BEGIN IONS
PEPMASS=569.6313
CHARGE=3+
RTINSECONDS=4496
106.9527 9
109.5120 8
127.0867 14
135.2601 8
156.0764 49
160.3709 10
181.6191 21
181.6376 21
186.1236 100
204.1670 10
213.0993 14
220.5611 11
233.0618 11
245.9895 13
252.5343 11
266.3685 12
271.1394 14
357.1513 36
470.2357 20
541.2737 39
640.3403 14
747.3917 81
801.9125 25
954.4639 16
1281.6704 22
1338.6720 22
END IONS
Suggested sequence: NVGLDRPSDLVALSGGH
Confidence: high
Mass error: -1.6 ppm; Matched intensity: 63%; Cleavages seen: 9 of 16; Precursor neutral mass: 1705.872 Da; Order taken from the database: N1-V2, L4-D9, S14-G15
Interpreted peaks: y(1)+ 156.0764, a(2)+ 186.1236, y(2)+ 213.0993, b(3)+ 271.1394, y(4)+ 357.1513, y(5)+ 470.2357, y(6)+ 541.2737, y(7)+ 640.3403, y(15)++ 747.3917, b(9)+ 954.4639

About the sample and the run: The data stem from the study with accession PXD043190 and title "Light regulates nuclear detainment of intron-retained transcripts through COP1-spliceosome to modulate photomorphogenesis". Sample: Arabidopsis thaliana. The sample: genotype: DCS3 overexpression (HA tag); treatment: immunoprecipitation bait DCS3 (HA tag). Digestion of the proteins employed trypsin. Mass spectrometer: Orbitrap Fusion. Fragmentation method: HCD.